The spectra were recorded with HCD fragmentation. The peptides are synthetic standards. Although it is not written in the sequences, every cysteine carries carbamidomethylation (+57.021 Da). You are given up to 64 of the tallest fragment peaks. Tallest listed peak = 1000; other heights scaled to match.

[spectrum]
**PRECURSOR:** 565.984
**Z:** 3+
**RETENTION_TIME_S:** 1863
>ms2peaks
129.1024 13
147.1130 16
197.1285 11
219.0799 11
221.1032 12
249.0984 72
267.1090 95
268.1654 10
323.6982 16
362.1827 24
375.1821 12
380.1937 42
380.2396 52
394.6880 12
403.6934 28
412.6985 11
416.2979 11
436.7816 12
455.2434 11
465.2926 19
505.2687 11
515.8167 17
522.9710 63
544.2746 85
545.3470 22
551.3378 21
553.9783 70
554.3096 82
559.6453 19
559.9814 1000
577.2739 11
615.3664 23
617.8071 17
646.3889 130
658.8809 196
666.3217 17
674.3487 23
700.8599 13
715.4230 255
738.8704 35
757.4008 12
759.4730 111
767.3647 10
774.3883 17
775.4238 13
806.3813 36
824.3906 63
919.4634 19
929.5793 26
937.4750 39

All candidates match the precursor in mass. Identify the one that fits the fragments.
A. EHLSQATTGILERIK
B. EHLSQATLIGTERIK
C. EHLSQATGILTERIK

C, which is EHLSQATGILTERIK.

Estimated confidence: high
Peaks accounted for: 147.1130 y1, 416.2979 y3, 646.3889 y5, 323.6982 y5(2+), 759.4730 y6, 380.2396 y6(2+), 436.7816 y7(2+), 929.5793 y8, 465.2926 y8(2+), 515.8167 y9(2+), 551.3378 y10(2+), 615.3664 y11(2+), 658.8809 y12(2+), 715.4230 y13(2+), 522.9710 y14(3+), 267.1090 b2, 380.1937 b3, 666.3217 b6, 767.3647 b7, 824.3906 b8, 412.6985 b8(2+), 937.4750 b9, 775.4238 b14(2+), 129.1024 y1-H2O, 249.0984 b2-H2O, 362.1827 b3-H2O, 577.2739 b5-H2O, 375.1821 b7-H2O(2+), 806.3813 b8-H2O, 403.6934 b8-H2O(2+), 919.4634 b9-H2O, 559.9814 precursor-H2O(3+)